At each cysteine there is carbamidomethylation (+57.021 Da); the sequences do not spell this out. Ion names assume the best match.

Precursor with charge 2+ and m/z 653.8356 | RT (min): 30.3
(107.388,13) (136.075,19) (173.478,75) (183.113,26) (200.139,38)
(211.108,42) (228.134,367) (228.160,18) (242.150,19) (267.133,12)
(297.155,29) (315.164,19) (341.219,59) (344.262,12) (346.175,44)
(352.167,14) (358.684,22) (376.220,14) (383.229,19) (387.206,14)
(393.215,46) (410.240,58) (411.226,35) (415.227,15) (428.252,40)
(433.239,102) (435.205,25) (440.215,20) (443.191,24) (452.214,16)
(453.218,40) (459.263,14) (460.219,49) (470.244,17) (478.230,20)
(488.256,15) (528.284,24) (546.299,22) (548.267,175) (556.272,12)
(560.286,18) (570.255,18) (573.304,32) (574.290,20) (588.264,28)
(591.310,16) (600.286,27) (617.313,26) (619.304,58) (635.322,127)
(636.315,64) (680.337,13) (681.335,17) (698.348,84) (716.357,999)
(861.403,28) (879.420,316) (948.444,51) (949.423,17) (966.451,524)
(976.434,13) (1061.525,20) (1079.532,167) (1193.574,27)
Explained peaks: y3 +TQK = 376.22 | y4 +G = 433.24 | y5 +N(deam) = 548.27 | y6 +A = 619.30 | y7 +P = 716.36 | y7++ = 358.68 | y8 +Y = 879.42 | y8++ = 440.22 | y9 +S = 966.45 | y10 +I = 1079.53 | y11 +N = 1193.57 | b2 +LN = 228.13 | b3 +I = 341.22 | b4 +S = 428.25 | b5 +Y = 591.31 | y4-H2O = 415.23 | y7-H2O = 698.35 | y8-H2O = 861.40 | y9-H2O = 948.44 | y9-NH3 = 949.42 | y10-H2O = 1061.53 | b2-NH3 = 211.11 | b4-H2O = 410.24 | b4-NH3 = 411.23 | b5-H2O = 573.30 | b5-NH3 = 574.29 | a2 = 200.14 | internal NIS-H2O = 297.16 | internal NIS = 315.16 | internal NISY = 478.23 | internal PAN(deam)GTQ = 570.26 | imm Y = 136.08
Call: LNISYPAN(deam)GTQK
Assignment confidence: 0.99
Lower-ranked matches: -
Mods: deamidation on N8; Molecular formula: C57H91N15O20; Theoretical neutral mass: 1305.6565 Da; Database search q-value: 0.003; Precursor neutral mass: 1305.657 Da; Order not fixed by the main ion series: T10-K12

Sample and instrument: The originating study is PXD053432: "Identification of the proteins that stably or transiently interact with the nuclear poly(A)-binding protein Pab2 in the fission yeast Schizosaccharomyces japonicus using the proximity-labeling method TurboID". Species sampled: Schizosaccharomyces japonicus. Experimental condition: material: vegetative cells; genotype: Pab2-TurboID fusion; treatment: bait: Pab2-TurboID proximity labeling; extract: streptavidin enrichment of biotinylated proteins. The enzyme used for digestion was trypsin. Instrument: Orbitrap Fusion; fragmentation: HCD.